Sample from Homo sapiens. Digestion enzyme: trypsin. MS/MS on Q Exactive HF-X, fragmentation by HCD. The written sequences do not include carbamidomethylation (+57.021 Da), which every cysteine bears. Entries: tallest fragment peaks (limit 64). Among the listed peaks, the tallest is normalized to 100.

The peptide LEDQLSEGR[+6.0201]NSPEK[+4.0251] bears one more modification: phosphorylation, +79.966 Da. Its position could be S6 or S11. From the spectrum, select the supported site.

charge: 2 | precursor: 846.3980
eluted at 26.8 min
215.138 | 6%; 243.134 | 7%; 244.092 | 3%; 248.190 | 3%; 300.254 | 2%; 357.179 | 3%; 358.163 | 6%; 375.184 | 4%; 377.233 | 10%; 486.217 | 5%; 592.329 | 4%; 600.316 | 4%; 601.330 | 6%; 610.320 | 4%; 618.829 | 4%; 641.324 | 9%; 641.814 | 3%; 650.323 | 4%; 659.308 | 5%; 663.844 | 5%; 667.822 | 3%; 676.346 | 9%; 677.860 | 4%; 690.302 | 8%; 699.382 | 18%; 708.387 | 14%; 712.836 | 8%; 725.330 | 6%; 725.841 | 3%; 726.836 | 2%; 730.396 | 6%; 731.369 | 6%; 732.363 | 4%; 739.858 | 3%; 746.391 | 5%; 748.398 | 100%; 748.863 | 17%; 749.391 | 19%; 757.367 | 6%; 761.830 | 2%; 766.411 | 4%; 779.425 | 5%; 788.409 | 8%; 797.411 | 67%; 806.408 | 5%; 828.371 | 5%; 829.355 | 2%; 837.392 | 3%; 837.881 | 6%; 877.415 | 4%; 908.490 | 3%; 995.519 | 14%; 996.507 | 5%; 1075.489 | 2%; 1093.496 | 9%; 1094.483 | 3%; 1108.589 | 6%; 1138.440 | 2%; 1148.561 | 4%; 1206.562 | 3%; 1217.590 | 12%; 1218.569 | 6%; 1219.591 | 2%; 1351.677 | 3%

The modified site is S11, giving LEDQLSEGR[+6.0201]NS[+79.9663]PEK[+4.0251]. The signal assigned to y7 at 877.415 and b10 at 1148.561 is compatible with S11 and not with S6.

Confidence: 99%
Fragment assignments:
* 797.411 = p-H3PO4^2
* 995.519 = y9-H3PO4
* 1217.590 = b11-H3PO4
* 377.233 = y3
* 1093.496 = y9
* 676.346 = y12-H3PO4^2
* 243.134 = b2
* 358.163 = b3
* 1108.589 = y10-H3PO4
* 215.138 = a2
* 725.330 = y12^2
* 837.881 = p-NH3^2
* 659.308 = y11-NH3^2
* 486.217 = b4
* 618.829 = y11-H3PO4^2
* 1148.561 = b10
* 877.415 = y7
* 1206.562 = y10
* 667.822 = y11^2
* 837.392 = p-H2O^2
* 908.490 = y8-H3PO4
* 1351.677 = y12-H3PO4
* 357.179 = DQL internal
* 1075.489 = y9-H2O